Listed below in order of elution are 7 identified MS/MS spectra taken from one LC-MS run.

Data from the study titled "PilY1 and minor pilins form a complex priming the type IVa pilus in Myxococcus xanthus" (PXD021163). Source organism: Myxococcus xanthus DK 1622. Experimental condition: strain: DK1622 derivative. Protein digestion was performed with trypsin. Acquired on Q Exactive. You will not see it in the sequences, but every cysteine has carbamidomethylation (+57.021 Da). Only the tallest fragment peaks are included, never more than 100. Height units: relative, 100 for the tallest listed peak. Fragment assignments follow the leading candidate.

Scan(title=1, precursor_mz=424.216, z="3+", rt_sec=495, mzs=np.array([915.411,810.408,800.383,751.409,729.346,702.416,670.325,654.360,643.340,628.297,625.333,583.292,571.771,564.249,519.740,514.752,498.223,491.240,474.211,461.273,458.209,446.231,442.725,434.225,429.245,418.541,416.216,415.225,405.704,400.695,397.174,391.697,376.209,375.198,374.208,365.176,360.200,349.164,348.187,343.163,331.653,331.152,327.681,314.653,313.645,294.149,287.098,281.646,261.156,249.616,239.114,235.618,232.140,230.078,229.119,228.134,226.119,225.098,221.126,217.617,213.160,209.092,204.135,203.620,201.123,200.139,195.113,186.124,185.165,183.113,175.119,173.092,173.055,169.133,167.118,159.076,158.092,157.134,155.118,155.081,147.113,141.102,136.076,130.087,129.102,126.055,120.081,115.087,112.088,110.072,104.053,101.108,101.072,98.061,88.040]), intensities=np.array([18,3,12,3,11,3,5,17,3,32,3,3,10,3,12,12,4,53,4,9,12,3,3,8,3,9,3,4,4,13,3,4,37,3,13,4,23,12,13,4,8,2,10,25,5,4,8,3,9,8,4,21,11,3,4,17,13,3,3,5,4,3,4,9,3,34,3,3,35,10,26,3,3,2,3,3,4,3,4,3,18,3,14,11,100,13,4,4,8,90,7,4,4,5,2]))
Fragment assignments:
- 175.119: y1 +R
- 232.140: y2 +G
- 360.200: y3 +Q
- 491.240: y4 +M
- 628.297: y5 +H
- 314.653: y5 2+
- 729.346: y6 +T
- 365.176: y6 2+
- 800.383: y7 +A
- 400.695: y7 2+
- 915.411: y8 +D
- 458.209: y8 2+
- 514.752: y9 2+ +L
- 571.771: y10 2+ +N
- 643.340: b6
- 158.092: y1-NH3
- 474.211: y4-NH3
- 226.119: b2-NH3
- 625.333: b6-H2O
- 101.108: a1
- 418.541: p-NH3 3+
- 155.081: int(AT-H2O)
- 173.092: int(AT)
- 200.139: int(NL-CO)
- 201.123: int(LD-CO)
- 228.134: int(NL)
- 229.119: int(LD)
- 239.114: int(TH)
- 343.163: int(NLD)
- 88.040: imm(D)
- 101.072: imm(Q)
- 104.053: imm(M)
- 110.072: imm(H)
- 112.088: imm(R-NH3)
Candidate: KNLDATHMQGR
Probability: 0.99
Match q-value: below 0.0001
Precursor neutral mass: 1269.626 Da
Order not fixed by the main ion series: none

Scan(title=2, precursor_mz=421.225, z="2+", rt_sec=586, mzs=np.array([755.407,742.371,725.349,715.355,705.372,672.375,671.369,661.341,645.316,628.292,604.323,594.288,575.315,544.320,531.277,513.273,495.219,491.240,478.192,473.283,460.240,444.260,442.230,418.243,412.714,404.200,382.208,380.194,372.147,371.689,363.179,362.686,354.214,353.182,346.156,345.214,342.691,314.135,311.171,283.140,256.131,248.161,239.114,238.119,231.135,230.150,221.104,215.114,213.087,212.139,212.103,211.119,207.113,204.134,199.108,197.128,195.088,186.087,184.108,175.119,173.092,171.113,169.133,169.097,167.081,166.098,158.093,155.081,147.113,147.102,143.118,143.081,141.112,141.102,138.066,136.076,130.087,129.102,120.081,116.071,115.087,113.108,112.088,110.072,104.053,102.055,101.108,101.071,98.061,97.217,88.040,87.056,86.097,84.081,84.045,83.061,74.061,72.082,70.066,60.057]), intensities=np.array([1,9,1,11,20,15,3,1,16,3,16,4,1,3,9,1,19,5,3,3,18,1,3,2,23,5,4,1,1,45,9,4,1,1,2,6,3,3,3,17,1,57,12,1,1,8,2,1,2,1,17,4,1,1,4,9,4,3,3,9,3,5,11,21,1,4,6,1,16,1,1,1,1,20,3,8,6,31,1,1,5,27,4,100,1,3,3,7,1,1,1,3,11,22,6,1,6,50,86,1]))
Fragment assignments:
- 147.113: y1 +K
- 248.161: y2 +T
- 460.240: y4 +PD
- 531.277: y5 +A
- 645.316: y6 +N
- 742.371: y7 +P
- 371.689: y7 2+
- 197.128: b2 +VP
- 311.171: b3 +N
- 382.208: b4 +A
- 594.288: b6 +PD
- 129.102: y1-H2O
- 130.087: y1-NH3
- 230.150: y2-H2O
- 231.135: y2-NH3
- 346.156: y3-NH3
- 442.230: y4-H2O
- 628.292: y6-NH3
- 725.349: y7-NH3
- 362.686: y7-H2O 2+
- 363.179: y7-NH3 2+
- 169.133: a2
- 354.214: a4
- 412.714: p-NH3 2+
- 141.102: int(AP-CO)
- 158.093: int(NA-CO)
- 169.097: int(AP)
- 184.108: int(PN-CO)
- 186.087: int(NA)
- 212.103: int(PN)
- 213.087: int(PD)
- 283.140: int(PNA)
- 314.135: int(PDT)
- 380.194: int(PNAP)
- 495.219: int(PNAPD)
- 70.066: imm(P)
- 72.082: imm(V)
- 74.061: imm(T)
- 84.081: imm(K-NH3)
- 87.056: imm(N)
- 88.040: imm(D)
- 101.108: imm(K)
Candidate: VPNAPDTK
Probability: 0.99
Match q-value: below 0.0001
Precursor neutral mass: 840.435 Da
Order not fixed by the main ion series: P5-D6

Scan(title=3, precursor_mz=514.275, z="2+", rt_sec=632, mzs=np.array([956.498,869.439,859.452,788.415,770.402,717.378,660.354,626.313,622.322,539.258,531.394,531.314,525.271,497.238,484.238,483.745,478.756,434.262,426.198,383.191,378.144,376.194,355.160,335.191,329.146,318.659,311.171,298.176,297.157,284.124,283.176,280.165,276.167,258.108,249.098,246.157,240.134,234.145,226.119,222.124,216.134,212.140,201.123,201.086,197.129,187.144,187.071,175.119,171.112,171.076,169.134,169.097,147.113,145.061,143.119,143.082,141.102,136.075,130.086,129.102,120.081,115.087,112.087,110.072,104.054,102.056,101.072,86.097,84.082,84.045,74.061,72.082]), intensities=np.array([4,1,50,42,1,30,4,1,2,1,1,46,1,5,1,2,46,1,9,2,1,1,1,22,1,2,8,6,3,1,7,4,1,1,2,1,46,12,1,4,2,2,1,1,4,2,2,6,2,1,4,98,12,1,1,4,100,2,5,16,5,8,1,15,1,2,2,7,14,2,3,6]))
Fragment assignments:
- 147.113: y1 +K
- 234.145: y2 +S
- 335.191: y3 +T
- 434.262: y4 +V
- 531.314: y5 +P
- 660.354: y6 +E
- 717.378: y7 +G
- 788.415: y8 +A
- 859.452: y9 +A
- 956.498: y10 +P
- 478.756: y10 2+
- 169.097: b2 +AP
- 240.134: b3 +A
- 311.171: b4 +A
- 497.238: b6 +GE
- 129.102: y1-H2O
- 130.086: y1-NH3
- 216.134: y2-H2O
- 770.402: y8-H2O
- 222.124: b3-H2O
- 141.102: a2
- 212.140: a3
- 283.176: a4
- 115.087: int(AA-CO)
- 143.082: int(AA)
- 169.134: int(PV-CO)
- 187.071: int(GE)
- 197.129: int(PV)
- 201.123: int(VT)
- 258.108: int(AGE)
- 280.165: int(PVT-H2O)
- 284.124: int(GEP)
- 297.157: int(PAAG)
- 298.176: int(PVT)
- 329.146: int(AAGE)
- 355.160: int(AGEP)
- 383.191: int(GEPV)
- 426.198: int(PAAGE)
- 72.082: imm(V)
- 74.061: imm(T)
- 84.045: imm(E-H2O)
- 84.082: imm(K-NH3)
- 102.056: imm(E)
Candidate: APAAGEPVTSK
Probability: 0.99
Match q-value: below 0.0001
Precursor neutral mass: 1026.535 Da
Order not fixed by the main ion series: none

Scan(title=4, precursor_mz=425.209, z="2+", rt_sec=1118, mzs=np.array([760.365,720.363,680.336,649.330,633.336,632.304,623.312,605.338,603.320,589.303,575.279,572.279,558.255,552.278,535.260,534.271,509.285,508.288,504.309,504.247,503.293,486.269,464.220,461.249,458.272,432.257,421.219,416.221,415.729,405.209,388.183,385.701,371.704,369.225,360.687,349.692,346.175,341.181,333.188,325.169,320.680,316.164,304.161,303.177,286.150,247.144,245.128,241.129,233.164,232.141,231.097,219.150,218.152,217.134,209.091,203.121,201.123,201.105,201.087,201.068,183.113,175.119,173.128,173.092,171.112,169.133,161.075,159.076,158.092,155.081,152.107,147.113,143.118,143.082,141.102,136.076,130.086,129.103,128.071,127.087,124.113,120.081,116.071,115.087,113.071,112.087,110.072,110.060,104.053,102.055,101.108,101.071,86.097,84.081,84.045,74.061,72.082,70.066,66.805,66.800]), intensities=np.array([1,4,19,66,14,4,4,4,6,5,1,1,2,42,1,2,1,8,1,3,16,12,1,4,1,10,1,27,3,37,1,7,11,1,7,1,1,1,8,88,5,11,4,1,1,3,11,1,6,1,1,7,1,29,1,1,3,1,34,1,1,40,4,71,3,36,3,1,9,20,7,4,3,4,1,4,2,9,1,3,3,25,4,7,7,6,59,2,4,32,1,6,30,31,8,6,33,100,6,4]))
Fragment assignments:
- 175.119: y1 +R
- 304.161: y2 +E
- 405.209: y3 +T
- 552.278: y4 +F
- 649.330: y5 +P
- 325.169: y5 2+
- 201.087: b2 +AE
- 158.092: y1-NH3
- 286.150: y2-H2O
- 388.183: y3-NH3
- 534.271: y4-H2O
- 632.304: y5-NH3
- 316.164: y5-H2O 2+
- 760.365: y6-H2O
- 173.092: a2
- 217.134: int(PF-CO)
- 231.097: int(TE)
- 245.128: int(PF)
- 346.175: int(PFT)
- 70.066: imm(P)
- 74.061: imm(T)
- 84.045: imm(E-H2O)
- 102.055: imm(E)
- 112.087: imm(R-NH3)
- 120.081: imm(F)
Candidate: AEPFTER
Probability: 0.99
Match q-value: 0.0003
Precursor neutral mass: 848.403 Da
Order not fixed by the main ion series: A1-E2

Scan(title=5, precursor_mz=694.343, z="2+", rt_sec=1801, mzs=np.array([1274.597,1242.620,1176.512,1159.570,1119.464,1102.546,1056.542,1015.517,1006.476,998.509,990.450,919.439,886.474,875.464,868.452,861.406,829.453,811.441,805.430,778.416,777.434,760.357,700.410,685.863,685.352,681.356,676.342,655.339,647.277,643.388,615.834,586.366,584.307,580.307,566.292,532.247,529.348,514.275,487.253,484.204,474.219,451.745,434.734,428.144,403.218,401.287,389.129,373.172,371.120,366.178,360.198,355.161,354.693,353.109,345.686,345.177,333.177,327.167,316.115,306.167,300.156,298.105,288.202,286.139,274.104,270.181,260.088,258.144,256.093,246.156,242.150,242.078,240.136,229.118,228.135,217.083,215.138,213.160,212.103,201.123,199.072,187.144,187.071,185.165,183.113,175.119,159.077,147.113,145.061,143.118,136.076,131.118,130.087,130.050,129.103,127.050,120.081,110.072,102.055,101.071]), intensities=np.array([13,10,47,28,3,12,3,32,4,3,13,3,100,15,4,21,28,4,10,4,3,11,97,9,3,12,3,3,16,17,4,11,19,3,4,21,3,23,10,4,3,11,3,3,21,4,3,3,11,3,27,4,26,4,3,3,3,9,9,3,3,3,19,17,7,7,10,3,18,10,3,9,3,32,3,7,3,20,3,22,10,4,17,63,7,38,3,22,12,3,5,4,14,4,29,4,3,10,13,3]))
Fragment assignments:
- 175.119: y1 +R
- 288.202: y2 +L
- 401.287: y3 +I
- 529.348: y4 +Q
- 586.366: y5 +G
- 643.388: y6 +G
- 700.410: y7 +G
- 829.453: y8 +E
- 886.474: y9 +G
- 1015.517: y10 +E
- 1102.546: y11 +S
- 1159.570: y12 +G
- 1274.597: y13 +D
- 229.118: b2 +LD
- 286.139: b3 +G
- 373.172: b4 +S
- 811.441: y8-H2O
- 434.734: y9-H2O 2+
- 355.161: b4-H2O
- 484.204: b5-H2O
- 201.123: a2
- 258.144: a3
- 345.177: a4
- 242.078: int(DGS-H2O)
- 256.093: int(GSE-H2O)
- 260.088: int(DGS)
- 274.104: int(GSE)
- 298.105: int(EGE-H2O)
- 316.115: int(EGE)
- 389.129: int(DGSE)
- 101.071: imm(Q)
- 102.055: imm(E)
Candidate: LDGSEGEGGGQILR
Probability: 0.99
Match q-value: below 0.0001
Precursor neutral mass: 1386.671 Da
Order not fixed by the main ion series: none

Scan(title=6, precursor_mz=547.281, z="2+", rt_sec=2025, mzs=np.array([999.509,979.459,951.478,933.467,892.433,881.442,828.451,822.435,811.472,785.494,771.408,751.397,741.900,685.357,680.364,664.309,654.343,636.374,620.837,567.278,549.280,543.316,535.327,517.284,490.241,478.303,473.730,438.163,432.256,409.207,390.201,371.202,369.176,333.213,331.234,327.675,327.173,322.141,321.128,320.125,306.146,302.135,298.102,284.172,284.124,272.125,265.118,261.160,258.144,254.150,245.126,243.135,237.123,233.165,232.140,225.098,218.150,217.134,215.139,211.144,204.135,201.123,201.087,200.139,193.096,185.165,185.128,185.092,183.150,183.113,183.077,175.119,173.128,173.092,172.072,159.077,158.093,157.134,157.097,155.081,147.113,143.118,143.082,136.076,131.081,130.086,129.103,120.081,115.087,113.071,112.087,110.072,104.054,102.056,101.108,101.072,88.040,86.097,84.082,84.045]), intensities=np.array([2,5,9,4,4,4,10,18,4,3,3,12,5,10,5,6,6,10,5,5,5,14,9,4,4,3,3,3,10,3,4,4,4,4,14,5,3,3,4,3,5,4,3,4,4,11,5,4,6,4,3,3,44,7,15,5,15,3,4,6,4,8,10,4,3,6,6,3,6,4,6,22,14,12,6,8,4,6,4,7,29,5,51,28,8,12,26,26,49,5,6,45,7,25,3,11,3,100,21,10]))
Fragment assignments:
- 147.113: y1 +K
- 218.150: y2 +A
- 331.234: y3 +L
- 478.303: y4 +F
- 535.327: y5 +G
- 636.374: y6 +T
- 751.397: y7 +D
- 822.435: y8 +A
- 951.478: y9 +E
- 143.082: b2 +AA
- 272.125: b3 +E
- 129.103: y1-H2O
- 130.086: y1-NH3
- 200.139: y2-H2O
- 201.123: y2-NH3
- 933.467: y9-H2O
- 115.087: a2
- 306.146: int(TGF)
- 84.045: imm(E-H2O)
- 84.082: imm(K-NH3)
- 86.097: imm(L/I)
- 88.040: imm(D)
- 101.108: imm(K)
- 102.056: imm(E)
- 120.081: imm(F)
Candidate: AAEADTGFLAK
Probability: 0.99
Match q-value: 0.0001
Precursor neutral mass: 1092.547 Da
Order not fixed by the main ion series: none

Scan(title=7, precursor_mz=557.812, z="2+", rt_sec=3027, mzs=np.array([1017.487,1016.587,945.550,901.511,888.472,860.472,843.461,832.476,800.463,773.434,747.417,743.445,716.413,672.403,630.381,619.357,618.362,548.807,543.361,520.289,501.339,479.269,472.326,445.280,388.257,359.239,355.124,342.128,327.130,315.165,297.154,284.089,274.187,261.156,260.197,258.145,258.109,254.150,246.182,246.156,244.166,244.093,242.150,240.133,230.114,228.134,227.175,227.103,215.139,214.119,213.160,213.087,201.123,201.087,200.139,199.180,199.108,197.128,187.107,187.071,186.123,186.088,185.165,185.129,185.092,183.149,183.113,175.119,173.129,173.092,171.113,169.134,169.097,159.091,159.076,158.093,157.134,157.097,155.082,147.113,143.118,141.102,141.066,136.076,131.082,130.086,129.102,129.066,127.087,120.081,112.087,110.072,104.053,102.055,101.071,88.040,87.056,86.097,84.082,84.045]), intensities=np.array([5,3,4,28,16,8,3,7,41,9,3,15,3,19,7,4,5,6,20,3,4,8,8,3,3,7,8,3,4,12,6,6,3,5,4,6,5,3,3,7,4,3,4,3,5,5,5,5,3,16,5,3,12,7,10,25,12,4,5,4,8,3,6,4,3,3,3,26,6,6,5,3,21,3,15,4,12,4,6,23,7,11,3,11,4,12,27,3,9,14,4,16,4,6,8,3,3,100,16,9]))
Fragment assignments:
- 175.119: y1 +R
- 246.156: y2 +A
- 359.239: y3 +L
- 472.326: y4 +L
- 543.361: y5 +A
- 672.403: y6 +E
- 743.445: y7 +A
- 800.463: y8 +G
- 901.511: y9 +T
- 214.119: b3 +GGV
- 315.165: b4 +T
- 158.093: y1-NH3
- 297.154: b4-H2O
- 87.056: a2
- 186.123: a3
- 548.807: p-H2O 2+
- 230.114: int(TGA)
- 240.133: int(GVT-H2O)
- 258.109: int(GAE)
- 258.145: int(GVT)
- 84.045: imm(E-H2O)
- 86.097: imm(L/I)
- 102.055: imm(E)
- 112.087: imm(R-NH3)
Candidate: GGVTGAEALLAR
Probability: 0.99
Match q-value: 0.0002
Precursor neutral mass: 1113.609 Da
Order not fixed by the main ion series: G1-V3